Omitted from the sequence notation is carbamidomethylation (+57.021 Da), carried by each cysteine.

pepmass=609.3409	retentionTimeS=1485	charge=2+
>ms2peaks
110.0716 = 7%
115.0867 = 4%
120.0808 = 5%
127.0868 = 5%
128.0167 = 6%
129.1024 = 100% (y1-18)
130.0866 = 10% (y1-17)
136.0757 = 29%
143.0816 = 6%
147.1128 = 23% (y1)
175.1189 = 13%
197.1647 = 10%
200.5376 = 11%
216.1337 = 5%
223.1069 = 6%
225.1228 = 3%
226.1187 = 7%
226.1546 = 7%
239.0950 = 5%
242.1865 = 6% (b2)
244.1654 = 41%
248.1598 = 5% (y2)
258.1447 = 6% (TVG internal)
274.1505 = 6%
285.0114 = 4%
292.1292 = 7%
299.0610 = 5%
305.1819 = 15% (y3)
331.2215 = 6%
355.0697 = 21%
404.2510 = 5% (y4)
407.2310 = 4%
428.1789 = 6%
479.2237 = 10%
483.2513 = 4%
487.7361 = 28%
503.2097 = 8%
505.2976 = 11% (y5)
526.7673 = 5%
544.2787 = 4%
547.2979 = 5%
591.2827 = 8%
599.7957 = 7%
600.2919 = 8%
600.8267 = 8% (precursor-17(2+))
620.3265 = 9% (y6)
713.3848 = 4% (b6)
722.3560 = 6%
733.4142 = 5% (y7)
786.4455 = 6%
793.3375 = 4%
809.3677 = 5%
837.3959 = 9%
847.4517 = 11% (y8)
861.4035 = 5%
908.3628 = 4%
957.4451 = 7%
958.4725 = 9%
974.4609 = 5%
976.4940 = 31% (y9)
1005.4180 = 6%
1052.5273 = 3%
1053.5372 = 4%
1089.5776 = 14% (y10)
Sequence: KIENLDTVGTK
Certainty: almost certain, 99%
Error: +0.8 ppm
Intensity explained: 40%
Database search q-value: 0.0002
Protein match: Transferrin-like domain-containing protein (GEV33_008718, A0A8J6LC27)
Protein's organism: Tenebrio molitor
Observed mass: 1216.667 Da
Stretches of unproven order: none

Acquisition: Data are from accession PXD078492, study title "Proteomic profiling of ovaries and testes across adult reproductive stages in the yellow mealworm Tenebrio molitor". The material is from Tenebrio molitor. Sample details: material: ovary; time: 1 days post-eclosion. Digest: trypsin. For these measurements the instrument was Q Exactive HF and fragmentation was done by HCD.